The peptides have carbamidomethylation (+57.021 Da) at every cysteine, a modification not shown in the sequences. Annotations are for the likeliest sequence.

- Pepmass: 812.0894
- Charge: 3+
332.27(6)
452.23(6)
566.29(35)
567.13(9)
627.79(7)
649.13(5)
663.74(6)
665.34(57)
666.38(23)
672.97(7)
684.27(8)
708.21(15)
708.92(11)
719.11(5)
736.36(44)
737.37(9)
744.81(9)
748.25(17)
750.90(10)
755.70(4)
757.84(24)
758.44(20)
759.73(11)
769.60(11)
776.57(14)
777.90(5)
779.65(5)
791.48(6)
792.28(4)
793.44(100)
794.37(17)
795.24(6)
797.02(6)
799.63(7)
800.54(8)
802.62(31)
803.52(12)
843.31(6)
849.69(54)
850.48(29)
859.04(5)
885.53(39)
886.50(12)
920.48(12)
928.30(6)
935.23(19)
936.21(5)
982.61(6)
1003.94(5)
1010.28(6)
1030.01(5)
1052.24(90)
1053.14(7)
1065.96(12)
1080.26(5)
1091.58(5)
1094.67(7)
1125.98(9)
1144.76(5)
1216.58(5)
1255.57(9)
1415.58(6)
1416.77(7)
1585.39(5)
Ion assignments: 452.23 [y4]; 566.29 [y5]; 665.34 [y6]; 736.36 [y7]; 920.48 [y9]; 1052.24 [y20++]; 1125.98 [y21++]; 332.27 [b3]; 672.97 [b12++]; 1415.58 [b13]; 757.84 [b14++]; 793.44 [b15++]; 885.53 [b17++]; 935.23 [b18++]; 1065.96 [b20++]; 1144.76 [b22++]; 708.21 [b13++ or y14-NH3++]; 849.69 [b16++ or y8]; 567.13 [y5 M+1]; 666.38 [y6 M+1]; 737.37 [y7 M+1]
Match: ALFPTSEQELVEAVALAVNM[+15.9949]GTK
P(correct): 0.90
Elemental formula: C107H176N26O36S | Calculated monoisotopic mass: 2433.2461 Da | Precursor mass error: +0.1 ppm | Share of listed intensity explained: 61% | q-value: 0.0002 | From protein: FAD-binding PCMH-type domain-containing protein (KP509_31G007000, A0A8T2QVE2) | Position in protein: 63-85 | Measured neutral mass: 2433.246 Da

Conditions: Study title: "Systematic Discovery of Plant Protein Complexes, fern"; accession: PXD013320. The sample was obtained from Ceratopteris richardii. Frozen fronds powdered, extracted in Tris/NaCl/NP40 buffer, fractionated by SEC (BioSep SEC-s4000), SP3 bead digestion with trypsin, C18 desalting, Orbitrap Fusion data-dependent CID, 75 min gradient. Conditions of this sample: run type: fraction series; material: frond extract; extract: native extract, size exclusion chromatography. Digestion was done with trypsin. Data acquired on Orbitrap Fusion. Fragment m/z values are accurate only to about 0.5.